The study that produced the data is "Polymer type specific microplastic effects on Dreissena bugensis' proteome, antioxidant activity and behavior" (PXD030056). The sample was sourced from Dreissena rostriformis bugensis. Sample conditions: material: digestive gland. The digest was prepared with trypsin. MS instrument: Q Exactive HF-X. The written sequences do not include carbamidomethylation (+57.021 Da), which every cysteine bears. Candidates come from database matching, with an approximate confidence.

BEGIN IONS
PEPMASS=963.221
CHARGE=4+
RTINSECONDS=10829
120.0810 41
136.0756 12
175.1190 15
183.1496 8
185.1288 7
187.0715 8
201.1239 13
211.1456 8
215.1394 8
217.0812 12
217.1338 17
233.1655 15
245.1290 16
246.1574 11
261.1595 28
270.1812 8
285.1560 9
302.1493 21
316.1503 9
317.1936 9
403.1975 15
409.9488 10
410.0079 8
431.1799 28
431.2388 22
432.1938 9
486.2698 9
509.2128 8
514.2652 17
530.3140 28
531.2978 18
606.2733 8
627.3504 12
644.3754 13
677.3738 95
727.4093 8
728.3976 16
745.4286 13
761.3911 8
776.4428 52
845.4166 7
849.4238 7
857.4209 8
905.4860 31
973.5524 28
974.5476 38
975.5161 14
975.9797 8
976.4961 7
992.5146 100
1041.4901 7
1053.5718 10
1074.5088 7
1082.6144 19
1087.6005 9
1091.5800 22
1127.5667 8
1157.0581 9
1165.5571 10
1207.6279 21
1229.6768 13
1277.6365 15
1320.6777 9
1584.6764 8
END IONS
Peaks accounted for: 175.1190 is y1, 246.1574 is y2, 317.1936 is y3, 431.2388 is y4, 530.3140 is y5, 677.3738 is y6, 776.4428 is y7, 905.4860 is y8, 992.5146 is y9, 1091.5800 is y10, 1277.6365 is y12, 761.3911 is y14++, 261.1595 is b2, 531.2978 is b5, 644.3754 is b6, 745.4286 is b7, 514.2652 is b5-NH3, 627.3504 is b6-NH3, 727.4093 is b7-H2O, 728.3976 is b7-NH3, 233.1655 is a2, 187.0715 is int(GE), 215.1394 is int(IT), 217.0812 is int(DT), 217.1338 is int(PF-CO), 245.1290 is int(PF), 285.1560 is int(GNI), 302.1493 is int(PFG), 316.1503 is int(EVS), 403.1975 is int(TPFG), 120.0810 is imm(F)
Candidates, best first: {"LFVGNITPDTTEEQFKEMFTPFGEVSEVFVNAAR": "90%"}
Formula: C175H261N41O55S | Bonds covered: 16 of 33 | Source protein: RRM domain-containing protein (DPMN_046168, A0A9D4D5G6) | Position in protein: 123-156 | Order not fixed by the main ion series: L1-F2, V3-N5, P8-T20, P21-F22, G23-E24